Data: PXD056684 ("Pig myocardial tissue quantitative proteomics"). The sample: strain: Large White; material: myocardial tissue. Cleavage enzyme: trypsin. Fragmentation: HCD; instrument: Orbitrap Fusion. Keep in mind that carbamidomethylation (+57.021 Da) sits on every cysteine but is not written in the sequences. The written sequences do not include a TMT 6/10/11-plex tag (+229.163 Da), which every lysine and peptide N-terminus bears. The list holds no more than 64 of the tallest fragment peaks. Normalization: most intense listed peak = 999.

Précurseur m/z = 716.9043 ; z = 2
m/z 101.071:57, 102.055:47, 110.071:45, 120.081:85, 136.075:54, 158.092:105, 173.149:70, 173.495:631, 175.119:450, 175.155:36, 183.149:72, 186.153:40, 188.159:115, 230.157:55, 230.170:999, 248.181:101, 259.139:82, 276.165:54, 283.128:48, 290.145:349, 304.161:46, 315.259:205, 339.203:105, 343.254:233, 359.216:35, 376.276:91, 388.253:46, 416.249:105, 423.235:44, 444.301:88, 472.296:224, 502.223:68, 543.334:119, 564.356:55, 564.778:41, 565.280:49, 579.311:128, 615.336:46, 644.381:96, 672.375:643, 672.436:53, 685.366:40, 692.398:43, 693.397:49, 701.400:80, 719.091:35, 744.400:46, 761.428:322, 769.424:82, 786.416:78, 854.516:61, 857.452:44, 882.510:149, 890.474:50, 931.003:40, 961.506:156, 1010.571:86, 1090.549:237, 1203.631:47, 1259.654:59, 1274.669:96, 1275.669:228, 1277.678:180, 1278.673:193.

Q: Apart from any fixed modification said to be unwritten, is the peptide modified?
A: Nope.

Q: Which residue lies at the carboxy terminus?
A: Arginine [R].

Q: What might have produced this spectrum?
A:
- IEAEPIQFTR 99%

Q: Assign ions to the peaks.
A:
whole tag 230.170
b4 672.375
y1 175.119
y6 761.428
y9 1090.549
b1 343.254
b2 472.296
a1 315.259
y8 961.506
b6 882.510
b3 543.334
y1-NH3 158.092
internal PIQ 339.203
a4 644.381
a2 444.301
b7 1010.571
Imm-F 120.081
y2-NH3 259.139
b5 769.424
a6 854.516
Imm-Q 101.071
y2 276.165
y7 890.474
Imm-E 102.055
y6-NH3 744.400
y3 423.235

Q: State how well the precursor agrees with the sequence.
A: Error in ppm: +1.1 (calculated m/z 716.9035).

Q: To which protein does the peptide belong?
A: Titin (A0A480SN35), residues 4296 to 4305.

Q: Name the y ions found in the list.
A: y1, y2, y3, y6, y7, y8 and y9.

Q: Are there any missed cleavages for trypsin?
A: It has none.